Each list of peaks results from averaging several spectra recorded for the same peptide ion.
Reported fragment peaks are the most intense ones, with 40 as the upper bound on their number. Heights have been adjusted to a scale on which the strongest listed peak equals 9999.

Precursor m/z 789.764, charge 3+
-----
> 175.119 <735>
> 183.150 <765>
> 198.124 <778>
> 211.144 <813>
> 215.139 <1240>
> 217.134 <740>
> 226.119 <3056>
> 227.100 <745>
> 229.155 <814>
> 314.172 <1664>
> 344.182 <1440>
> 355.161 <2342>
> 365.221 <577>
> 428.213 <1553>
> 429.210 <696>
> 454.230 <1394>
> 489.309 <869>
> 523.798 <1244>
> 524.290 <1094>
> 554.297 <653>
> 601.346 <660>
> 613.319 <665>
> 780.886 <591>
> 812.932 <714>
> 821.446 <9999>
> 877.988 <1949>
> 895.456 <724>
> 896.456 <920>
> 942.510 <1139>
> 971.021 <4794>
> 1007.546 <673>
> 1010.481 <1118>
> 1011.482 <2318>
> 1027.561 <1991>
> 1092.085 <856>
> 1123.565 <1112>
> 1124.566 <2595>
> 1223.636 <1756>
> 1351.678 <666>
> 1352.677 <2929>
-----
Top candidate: ALELGEIPGIVNDFRQAIANAR
Confidence: very likely, 90%
Modified residues: none | Matched intensity: 46% | Cleavages seen: 9 of 21
Assigned peaks:
y(1) +R	175.119
y(9)^2	523.798
y(15)^2	821.446
y(16)^2 +I	877.988
y(17)^2 +E	942.510
y(18)^2 +G	971.021
y(19)^2 +L	1027.561
y(20)^2 +E	1092.085
b(3) +ALE	314.172
b(6) +LGE	613.319
b(15)^2	812.932
internal-IP-CO	183.150
internal-IP	211.144
y(9)^2 13C	524.290

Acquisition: Taxonomy: Escherichia coli. Precursor fragmentation: HCD.